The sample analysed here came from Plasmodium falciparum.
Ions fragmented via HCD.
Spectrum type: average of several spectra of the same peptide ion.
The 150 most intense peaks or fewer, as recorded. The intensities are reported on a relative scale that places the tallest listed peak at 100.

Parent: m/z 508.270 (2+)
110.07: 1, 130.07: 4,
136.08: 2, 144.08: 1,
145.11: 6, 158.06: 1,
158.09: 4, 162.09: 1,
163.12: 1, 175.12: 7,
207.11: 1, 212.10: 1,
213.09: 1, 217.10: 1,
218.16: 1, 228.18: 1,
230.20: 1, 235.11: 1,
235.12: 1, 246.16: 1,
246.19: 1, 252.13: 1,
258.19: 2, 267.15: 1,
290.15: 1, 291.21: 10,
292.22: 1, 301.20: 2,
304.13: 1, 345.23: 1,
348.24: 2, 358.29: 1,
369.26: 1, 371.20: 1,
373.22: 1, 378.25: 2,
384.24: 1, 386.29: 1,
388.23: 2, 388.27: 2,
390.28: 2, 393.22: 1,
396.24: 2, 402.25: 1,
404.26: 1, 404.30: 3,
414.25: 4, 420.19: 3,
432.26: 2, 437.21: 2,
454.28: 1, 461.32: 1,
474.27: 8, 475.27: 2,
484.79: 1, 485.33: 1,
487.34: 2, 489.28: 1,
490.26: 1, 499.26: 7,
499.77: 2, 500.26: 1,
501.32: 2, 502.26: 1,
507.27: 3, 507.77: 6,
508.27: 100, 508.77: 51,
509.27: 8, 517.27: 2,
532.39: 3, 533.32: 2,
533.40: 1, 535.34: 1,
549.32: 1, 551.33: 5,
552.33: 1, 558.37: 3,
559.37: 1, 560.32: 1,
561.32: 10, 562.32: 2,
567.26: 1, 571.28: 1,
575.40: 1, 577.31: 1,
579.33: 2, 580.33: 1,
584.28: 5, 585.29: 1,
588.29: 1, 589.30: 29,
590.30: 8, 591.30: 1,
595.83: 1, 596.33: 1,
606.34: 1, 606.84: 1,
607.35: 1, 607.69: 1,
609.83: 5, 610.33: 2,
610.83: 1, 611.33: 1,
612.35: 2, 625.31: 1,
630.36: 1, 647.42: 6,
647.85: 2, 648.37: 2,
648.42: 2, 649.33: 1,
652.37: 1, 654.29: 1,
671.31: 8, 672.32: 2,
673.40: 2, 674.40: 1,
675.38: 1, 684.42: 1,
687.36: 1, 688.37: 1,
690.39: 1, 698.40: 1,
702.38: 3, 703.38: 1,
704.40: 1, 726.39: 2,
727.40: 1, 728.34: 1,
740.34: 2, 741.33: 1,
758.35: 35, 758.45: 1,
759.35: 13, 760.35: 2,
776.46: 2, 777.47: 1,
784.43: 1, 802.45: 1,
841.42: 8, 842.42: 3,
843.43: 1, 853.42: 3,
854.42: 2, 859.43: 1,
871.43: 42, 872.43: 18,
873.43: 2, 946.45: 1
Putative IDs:
1) [iTRAQ4plex]-LSSFFDR - very strong
Mods: an iTRAQ 4-plex tag on the N-terminus
Calculated mass: 1014.5256 Da
Matched intensity: 55%
Bond coverage: 6 of 6
Fragment matches:
mz,ion
145.11,tag ion
158.09,y1-NH3
175.12,y1
230.20,a1
258.19,b1
290.15,y2
345.23,b2
404.26,a3
414.25,b3-H2O
420.19,y3-NH3
432.26,b3
437.21,y3
499.26,p-H2O 2+
499.77,p-H2O 2+ isotope
500.26,p-H2O 2+ 2nd isotope
508.27,p 2+
508.77,p 2+ isotope
509.27,p 2+ 2nd isotope
551.33,a4
552.33,a4 isotope
561.32,b4-H2O
562.32,b4-H2O isotope
567.26,y4-NH3
579.33,b4
580.33,b4 isotope
584.28,y4
585.29,y4 isotope
654.29,y5-NH3
671.31,y5
672.32,y5 isotope
698.40,a5
726.39,b5
727.40,b5 isotope
740.34,y6-H2O
741.33,y6-H2O isotope
758.35,y6
759.35,y6 isotope
760.35,y6 2nd isotope
841.42,b6
842.42,b6 isotope
843.43,b6 2nd isotope